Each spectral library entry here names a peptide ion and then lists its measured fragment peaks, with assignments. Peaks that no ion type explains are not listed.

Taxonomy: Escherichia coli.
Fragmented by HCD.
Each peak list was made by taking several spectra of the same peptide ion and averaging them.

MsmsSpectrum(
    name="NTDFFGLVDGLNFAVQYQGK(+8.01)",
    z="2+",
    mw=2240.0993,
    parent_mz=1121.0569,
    mz_array=np.array([101.07,120.08,136.08,137.12,155.13,188.10,194.14,198.09,199.07,205.10,212.15,216.10,217.08,235.11,262.12,263.10,267.15,285.15,286.14,295.14,299.17,313.11,314.10,322.20,323.18,331.12,333.15,340.21,352.16,364.15,420.19,460.18,467.19,478.19,503.27,614.30,631.33,665.25,730.40,801.43,948.50,1062.54]),
    intensity_array=np.array([14.0,80.8,20.7,21.4,9.3,13.5,6.1,19.7,32.9,7.3,33.6,100.0,8.8,15.6,17.6,13.6,15.1,7.0,7.0,10.8,10.4,22.9,14.9,19.6,30.5,43.7,16.1,23.4,15.5,6.7,8.7,7.7,9.1,10.4,44.7,31.0,29.7,7.8,22.2,15.4,8.3,7.4]),
    assignment=["Q immonium","F immonium","Y immonium","y1-H2O","y1","a2","y2-H2O","b2-H2O","b2-NH3","FG internal","y2","b2","TD internal","DF-CO internal","NF internal","DF internal","FF-CO internal","GLN internal","DGL internal","FF internal","AVQ internal","b3-H2O","b3-NH3","y3-H2O","y3-NH3","b3","NFA internal","y3","FFG internal","TDF internal","QYQ internal","b4-H2O","DFFG internal","b4","y4","y5-NH3","y5","b6-NH3","y6","y7","y8","y9"]
)
Posterior probability: 0.99